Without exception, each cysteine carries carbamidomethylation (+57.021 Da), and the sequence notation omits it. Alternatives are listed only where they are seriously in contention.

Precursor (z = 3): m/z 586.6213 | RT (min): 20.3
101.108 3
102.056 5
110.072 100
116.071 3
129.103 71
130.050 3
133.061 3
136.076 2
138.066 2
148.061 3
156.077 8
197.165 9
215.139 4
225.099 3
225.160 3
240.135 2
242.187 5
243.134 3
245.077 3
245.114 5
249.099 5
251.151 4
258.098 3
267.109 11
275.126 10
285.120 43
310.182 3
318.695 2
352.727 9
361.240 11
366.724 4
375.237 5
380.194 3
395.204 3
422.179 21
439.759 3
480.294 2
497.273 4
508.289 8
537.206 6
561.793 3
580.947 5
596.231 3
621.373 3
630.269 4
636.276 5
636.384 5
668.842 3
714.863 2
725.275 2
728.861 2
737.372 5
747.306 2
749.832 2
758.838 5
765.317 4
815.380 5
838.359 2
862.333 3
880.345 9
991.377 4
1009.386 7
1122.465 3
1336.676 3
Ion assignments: 101.108 -> a1, 102.056 -> imm(E), 110.072 -> imm(H), 130.050 -> y1-H2O, 148.061 -> y1, 215.139 -> internal-LE-CO, 225.160 -> b2-NH3, 242.187 -> b2, 243.134 -> internal-LE, 245.077 -> internal-ED, 251.151 -> internal-HL, 267.109 -> y2-H2O, 275.126 -> internal-HH, 285.120 -> y2, 310.182 -> b5-NH3 2+, 318.695 -> b5 2+, 366.724 -> b6-NH3 2+, 375.237 -> b6 2+, 380.194 -> internal-EHL, 395.204 -> internal-KEH, 422.179 -> y3, 439.759 -> b7 2+, 497.273 -> b8 2+, 508.289 -> internal-LKEH, 537.206 -> y4, 561.793 -> b9 2+, 580.947 -> parent-NH3 3+, 630.269 -> y10 2+, 636.276 -> y5, 636.384 -> b5, 668.842 -> b11 2+, 728.861 -> b12-NH3 2+, 737.372 -> b12 2+, 747.306 -> y6-H2O, 749.832 -> y12-H2O 2+, 758.838 -> y12 2+, 765.317 -> y6, 815.380 -> y13 2+, 862.333 -> y7-H2O, 880.345 -> y7, 991.377 -> y8-H2O, 1009.386 -> y8, 1122.465 -> y9, 1336.676 -> b11
Rank 1: KLKEHLEDEVDHHE
How sure: 0.99
Calculated monoisotopic mass: 1756.8380 Da
Mass error: +2.3 ppm
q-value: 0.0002
Measured neutral mass: 1756.842 Da

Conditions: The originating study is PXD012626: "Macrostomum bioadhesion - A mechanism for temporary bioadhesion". The sample was sourced from Macrostomum lignano. Conditions of this sample: strain: DV1; material: tail tissue; extract: deglycosylated. Proteins were cut into peptides with Lys-N. Mass spectrometer Q Exactive, fragmentation HCD.